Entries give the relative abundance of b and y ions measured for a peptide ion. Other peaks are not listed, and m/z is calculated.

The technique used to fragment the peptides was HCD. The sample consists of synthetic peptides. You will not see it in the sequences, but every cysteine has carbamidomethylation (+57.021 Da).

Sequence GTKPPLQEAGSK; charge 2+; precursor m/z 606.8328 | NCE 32
147.113 = 20 y1
234.145 = 10 y2
287.171 = 20 b3
291.166 = 20 y3
362.203 = 40 y4
384.224 = 40 b4
415.224 = 40 y8 2+
463.751 = 420 y9 2+
491.246 = 30 y5
527.798 = 90 y10 2+
619.305 = 30 y6
732.389 = 30 y7
829.441 = 220 y8
926.494 = 999 y9
1054.589 = 10 y10

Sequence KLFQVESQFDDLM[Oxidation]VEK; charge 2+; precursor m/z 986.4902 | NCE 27
147.113 = 270 y1
242.186 = 190 b2
276.155 = 450 y2
375.224 = 460 y3
389.255 = 360 b3
517.313 = 190 b4
522.259 = 380 y4
616.382 = 679 b5
635.343 = 619 y5
669.322 = 240 b11 2+
725.864 = 190 b12 2+
745.424 = 609 b6
750.370 = 410 y6
799.382 = 210 b13 2+
832.456 = 160 b7
848.916 = 100 b14 2+
865.397 = 300 y7
865.901 = 180 y14 2+
913.438 = 100 b15 2+
922.443 = 130 y15 2+
960.515 = 330 b8
1012.466 = 480 y8
1107.583 = 180 b9
1140.524 = 260 y9
1222.610 = 410 b10
1227.556 = 699 y10
1337.637 = 529 b11
1356.599 = 999 y11
1450.721 = 310 b12
1455.667 = 559 y12
1583.726 = 290 y13
1597.757 = 170 b13
1696.825 = 130 b14
1730.794 = 260 y14
1825.868 = 60 b15
1843.878 = 80 y15

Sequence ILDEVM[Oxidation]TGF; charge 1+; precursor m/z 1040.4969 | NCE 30
166.086 = 330 y1
227.175 = 280 b2
324.155 = 250 y3
342.202 = 799 b3
471.191 = 959 y4
471.245 = 999 b4
570.313 = 609 b5
717.349 = 300 b6
818.396 = 80 b7

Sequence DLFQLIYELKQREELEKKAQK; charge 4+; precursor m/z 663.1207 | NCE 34
147.113 = 557 y1
229.118 = 999 b2
275.171 = 96 y2
346.208 = 135 y3
376.187 = 115 b3
474.303 = 96 y4
504.245 = 38 b4
505.626 = 38 y12 3+
543.321 = 58 y13 3+
586.335 = 135 y14 3+
629.859 = 58 y10 2+
640.690 = 269 y15 3+
678.385 = 384 y16 3+
693.889 = 96 y11 2+
716.079 = 596 y17 3+
757.936 = 211 y12 2+
758.765 = 211 y18 3+
792.437 = 58 b19 3+
807.788 = 346 y19 3+
814.478 = 288 y13 2+
878.999 = 500 y14 2+
960.531 = 672 y15 2+
1017.073 = 327 y16 2+
1073.615 = 384 y17 2+